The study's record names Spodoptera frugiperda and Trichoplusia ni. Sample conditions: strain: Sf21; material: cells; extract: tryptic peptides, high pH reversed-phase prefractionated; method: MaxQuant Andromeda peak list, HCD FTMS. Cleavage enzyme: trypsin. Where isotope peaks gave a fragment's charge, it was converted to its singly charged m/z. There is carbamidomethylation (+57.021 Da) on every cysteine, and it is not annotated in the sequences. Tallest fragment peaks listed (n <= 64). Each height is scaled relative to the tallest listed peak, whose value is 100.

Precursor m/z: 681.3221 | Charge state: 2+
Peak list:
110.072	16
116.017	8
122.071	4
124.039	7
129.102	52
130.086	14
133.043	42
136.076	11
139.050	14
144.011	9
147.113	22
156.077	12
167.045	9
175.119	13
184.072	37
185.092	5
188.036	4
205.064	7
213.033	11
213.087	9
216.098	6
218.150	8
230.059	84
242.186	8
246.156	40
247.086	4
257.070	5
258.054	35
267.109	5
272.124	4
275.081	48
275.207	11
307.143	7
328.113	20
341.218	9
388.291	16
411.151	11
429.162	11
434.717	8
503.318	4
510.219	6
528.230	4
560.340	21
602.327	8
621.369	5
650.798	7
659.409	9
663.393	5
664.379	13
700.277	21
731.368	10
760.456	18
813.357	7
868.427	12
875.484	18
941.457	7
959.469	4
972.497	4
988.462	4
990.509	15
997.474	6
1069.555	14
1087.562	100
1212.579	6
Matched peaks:
147.113,y1 +K
275.207,y2 +K
388.291,y3 +L
503.318,y4 +D
560.340,y5 +G
659.409,y6 +V
760.456,y7 +T
875.484,y8 +D
990.509,y9 +D
1087.562,y10 +P
275.081,b2 +CN
129.102,y1-H2O
130.086,y1-NH3
972.497,y9-H2O
1069.555,y10-H2O
257.070,b2-H2O
258.054,b2-NH3
133.043,a1
247.086,a2
185.092,int. PD-CO
213.087,int. PD
242.186,int. LK
272.124,int. VGD
328.113,int. PDD
429.162,int. PDDT
528.230,int. PDDTV
Interpretation: CNPDDTVGDLKK
Match probability: 0.99
Chemical formula: C55H92N16O22S
Intensity explained: 53%
Backbone bonds with an ion: 10 of 11
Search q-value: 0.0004
Source protein: Ubiquitin-like protein 5 (LOC118262442, A0A2H1VA72)
Location: 18-29
Order taken from the database: C1-N2